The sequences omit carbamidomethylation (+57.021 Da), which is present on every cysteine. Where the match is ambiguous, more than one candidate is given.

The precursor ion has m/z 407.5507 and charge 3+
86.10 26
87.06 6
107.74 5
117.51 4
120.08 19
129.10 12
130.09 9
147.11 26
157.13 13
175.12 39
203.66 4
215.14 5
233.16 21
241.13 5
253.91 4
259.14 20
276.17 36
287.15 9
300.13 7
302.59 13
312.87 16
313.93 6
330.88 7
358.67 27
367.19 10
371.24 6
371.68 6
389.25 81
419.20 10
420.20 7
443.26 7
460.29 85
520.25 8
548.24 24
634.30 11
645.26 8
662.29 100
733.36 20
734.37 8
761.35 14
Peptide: FRDENVAITR [secure, 99%]
Modifications: none; Calculated mass: 1219.6309 Da; Bonds covered: 7 of 9
Labelled peaks: y1 175.12; y2 276.17; y3 389.25; y4 460.29; b3 419.20; b4 548.24; b5 662.29; b6 761.35; y2-NH3 259.14; y3-H2O 371.24; y4-NH3 443.26; b2-NH3 287.15; b5-NH3 645.26; a4 520.25; a5 634.30; a6 733.36; internal IT 215.14; immonium L/I 86.10; immonium N 87.06; immonium F 120.08

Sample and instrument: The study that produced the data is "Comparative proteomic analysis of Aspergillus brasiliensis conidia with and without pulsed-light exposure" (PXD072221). In terms of species, the sample is from Aspergillus brasiliensis CBS 101740. The sample: strain: CBS 101740; material: conidia; treatment: untreated control; dose: 0 J/cm2. Digest: trypsin. Analysis was carried out on Q Exactive HF.